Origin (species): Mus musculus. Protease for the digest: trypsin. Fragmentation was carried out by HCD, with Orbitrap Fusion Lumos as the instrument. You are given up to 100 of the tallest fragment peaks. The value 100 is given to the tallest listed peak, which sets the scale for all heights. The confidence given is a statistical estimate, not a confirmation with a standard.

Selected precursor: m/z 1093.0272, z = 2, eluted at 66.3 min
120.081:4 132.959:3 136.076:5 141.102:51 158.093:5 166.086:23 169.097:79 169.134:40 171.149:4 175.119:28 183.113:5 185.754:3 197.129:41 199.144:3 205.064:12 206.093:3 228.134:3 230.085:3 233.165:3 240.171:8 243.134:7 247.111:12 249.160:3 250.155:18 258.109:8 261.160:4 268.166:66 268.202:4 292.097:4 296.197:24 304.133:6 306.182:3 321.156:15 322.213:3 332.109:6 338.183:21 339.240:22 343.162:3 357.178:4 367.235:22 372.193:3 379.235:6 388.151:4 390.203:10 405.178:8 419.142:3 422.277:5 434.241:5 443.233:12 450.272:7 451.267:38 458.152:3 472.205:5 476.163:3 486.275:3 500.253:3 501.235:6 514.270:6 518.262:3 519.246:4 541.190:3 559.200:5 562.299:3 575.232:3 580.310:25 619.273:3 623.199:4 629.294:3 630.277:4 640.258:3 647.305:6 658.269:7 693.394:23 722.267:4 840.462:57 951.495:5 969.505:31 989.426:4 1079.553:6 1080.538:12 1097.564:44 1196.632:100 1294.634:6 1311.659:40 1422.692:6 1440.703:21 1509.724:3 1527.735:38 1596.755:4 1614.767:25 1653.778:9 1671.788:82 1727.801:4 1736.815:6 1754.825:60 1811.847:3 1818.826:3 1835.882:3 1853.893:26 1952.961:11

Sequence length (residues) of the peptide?
19 amino acid residues.

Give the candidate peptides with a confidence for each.
  APVVM[+15.9949]GSSEDVQEFLEIYR - 99%

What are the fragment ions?
120.081 is imm F, 136.076 is imm Y, 141.102 is a2, 158.093 is y1-NH3, 169.097 is b2, 169.134 is int. PV-CO, 171.149 is int. VV-CO, 175.119 is y1, 197.129 is int. PV, 199.144 is int. VV, 205.064 is int. M[+15.9949]G, 228.134 is int. VQ, 233.165 is int. FL-CO, 240.171 is a3, 243.134 is int. LE, 247.111 is int. VM[+15.9949], 250.155 is b3-H2O, 258.109 is int. QE, 261.160 is int. FL, 268.166 is b3, 292.097 is int. M[+15.9949]GS, 296.197 is int. PVV, 304.133 is int. VM[+15.9949]G, 321.156 is y2-NH3, 332.109 is int. SED, 338.183 is y2, 339.240 is a4, 343.162 is int. DVQ, 357.178 is int. VQE, 367.235 is b4, 372.193 is int. EFL-H2O, 390.203 is int. EFL, 405.178 is int. QEF, 419.142 is int. SSED, 434.241 is y3-NH3, 443.233 is int. PVVM[+15.9949], 450.272 is b5-CH4SO, 451.267 is y3, 472.205 is int. EDVQ, 486.275 is a5, 500.253 is int. PVVM[+15.9949]G, 514.270 is b5, 518.262 is int. QEFL, 519.246 is int. EFLE, 562.299 is y4-H2O, 580.310 is y4, 693.394 is y5, 840.462 is y6, 951.495 is y7-H2O, 969.505 is y7, 989.426 is b10, 1079.553 is y8-H2O, 1080.538 is y8-NH3, 1097.564 is y8, 1196.632 is y9, 1294.634 is y10-NH3, 1311.659 is y10, 1422.692 is y11-H2O, 1440.703 is y11, 1509.724 is y12-H2O, 1527.735 is y12, 1596.755 is y13-H2O, 1614.767 is y13, 1653.778 is y14-H2O, 1671.788 is y14, 1754.825 is y15-CH4SO, 1818.826 is y15, 1853.893 is y16-CH4SO, 1952.961 is y17-CH4SO

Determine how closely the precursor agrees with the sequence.
The expected m/z is 1093.0277, making the error -0.5 ppm.

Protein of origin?
Fructose-1,6-bisphosphatase 1 (Fbp1, Q9QXD6), residues 315 to 333.

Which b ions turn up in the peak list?
b2, b3, b4, b5 and b10.